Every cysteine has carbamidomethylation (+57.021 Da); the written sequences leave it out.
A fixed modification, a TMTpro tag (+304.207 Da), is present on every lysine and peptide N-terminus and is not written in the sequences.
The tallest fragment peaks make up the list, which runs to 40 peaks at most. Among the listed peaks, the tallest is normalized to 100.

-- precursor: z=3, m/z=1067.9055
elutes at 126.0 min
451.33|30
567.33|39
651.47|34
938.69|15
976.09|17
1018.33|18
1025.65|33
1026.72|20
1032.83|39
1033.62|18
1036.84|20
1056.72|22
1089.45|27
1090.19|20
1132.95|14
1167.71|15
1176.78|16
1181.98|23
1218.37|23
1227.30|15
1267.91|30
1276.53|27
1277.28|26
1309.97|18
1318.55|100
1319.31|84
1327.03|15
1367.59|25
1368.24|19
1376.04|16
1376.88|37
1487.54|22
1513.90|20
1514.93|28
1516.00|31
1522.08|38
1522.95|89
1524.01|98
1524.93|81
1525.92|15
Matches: {"FDGSENRPFSPSPLNNISSTVTVK": "strong"}
Modifications: only the fixed ones
Elemental formula: C129[13C]14H227N33[15N]4O45
Calculated mass: 3200.6963 Da
Explained intensity: 34%
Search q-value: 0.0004
From protein: Telomere-associated protein RIF1 (RIF1, Q5UIP0)
Residues whose order the peaks leave open: F1-D2, G3-E5, N6-N16, S19-V21
Ion assignments:
ion	m/z
y22²⁺	1318.55
b2	567.33
b16²⁺	1032.83
y3	651.47
y7	1025.65
y1	451.33
b21²⁺	1276.53
b17²⁺	1089.45
y19²⁺	1181.98
y7 isotope	1026.72
y23²⁺ or b23²⁺	1376.04
b22²⁺	1327.03
y6	938.69
b18²⁺	1132.95

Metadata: Sample origin: Homo sapiens. Biotin labeling (500 µM, 1 h), streptavidin pulldown, on-bead trypsin digestion, TMT10plex labeling, high-pH reversed-phase fractionation into 8 fractions; nano-LC C18 on Orbitrap Fusion with multinotch SPS-MS3; Proteome Discoverer 2.4. Experimental condition: strain: HEK293A; material: cells; extract: streptavidin pulldown of biotinylated proteins; multiplexed conditions: Galphaq(Q209L)-TurboID, Galphaq(wild type)-TurboID, TurboID-CaaX control. Cleaved with trypsin. Instrument = Orbitrap Fusion; fragmentation = CID. MS2 resolution: low (0.5 m/z tolerance).